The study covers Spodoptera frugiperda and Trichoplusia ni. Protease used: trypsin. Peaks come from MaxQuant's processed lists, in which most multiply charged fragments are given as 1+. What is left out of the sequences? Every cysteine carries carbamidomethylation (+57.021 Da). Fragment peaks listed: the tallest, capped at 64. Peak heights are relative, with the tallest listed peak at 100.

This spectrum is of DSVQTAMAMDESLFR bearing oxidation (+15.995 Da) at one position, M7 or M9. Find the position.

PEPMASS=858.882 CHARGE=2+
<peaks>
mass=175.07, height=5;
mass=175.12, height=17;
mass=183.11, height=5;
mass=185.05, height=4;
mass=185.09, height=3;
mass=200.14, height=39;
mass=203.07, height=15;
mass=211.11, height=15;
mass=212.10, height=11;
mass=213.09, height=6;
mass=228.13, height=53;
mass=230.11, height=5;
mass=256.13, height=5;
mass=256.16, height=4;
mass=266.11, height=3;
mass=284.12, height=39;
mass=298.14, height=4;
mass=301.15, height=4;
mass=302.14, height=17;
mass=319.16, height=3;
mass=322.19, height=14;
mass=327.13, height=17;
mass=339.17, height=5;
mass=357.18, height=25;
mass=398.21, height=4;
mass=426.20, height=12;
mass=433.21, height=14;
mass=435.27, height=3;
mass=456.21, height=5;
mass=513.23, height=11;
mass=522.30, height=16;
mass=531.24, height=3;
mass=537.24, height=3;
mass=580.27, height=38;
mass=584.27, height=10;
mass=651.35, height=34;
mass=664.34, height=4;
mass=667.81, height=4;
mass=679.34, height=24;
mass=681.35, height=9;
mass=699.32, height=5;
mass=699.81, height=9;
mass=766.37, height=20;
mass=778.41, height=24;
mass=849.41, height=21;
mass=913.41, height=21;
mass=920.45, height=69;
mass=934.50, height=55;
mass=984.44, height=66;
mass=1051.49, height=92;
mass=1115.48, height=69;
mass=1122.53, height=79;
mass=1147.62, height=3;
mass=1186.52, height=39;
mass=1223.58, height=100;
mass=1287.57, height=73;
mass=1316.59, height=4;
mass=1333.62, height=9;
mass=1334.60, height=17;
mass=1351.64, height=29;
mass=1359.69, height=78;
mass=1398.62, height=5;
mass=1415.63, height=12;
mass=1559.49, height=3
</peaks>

The signal assigned to y7 at 913.41 and y8 at 984.44 is compatible with M9 and not with M7. M9 is the modified position, so the peptide reads DSVQTAMAM[Oxidation]DESLFR.

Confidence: 0.99
Ion assignments: y1 = 175.12, y2 = 322.19, y3 = 435.27, y4 = 522.30, y5 = 651.35, y6 = 766.37, y7 = 913.41, y8 = 984.44, y9 = 1115.48, y10 = 1186.52, y11 = 1287.57, y12 = 1415.63, b2 = 203.07, b3 = 302.14, b5 = 531.24, y7-CH4SO = 849.41, y8-CH4SO = 920.45, y9-CH4SO = 1051.49, y10-CH4SO = 1122.53, y11-CH4SO = 1223.58, y12-CH4SO = 1351.64, y12-NH3^2 = 699.81, b2-H2O = 185.05, b3-H2O = 284.12, b5-H2O = 513.23, b6-H2O = 584.27, a2 = 175.07, int(QTA) = 301.15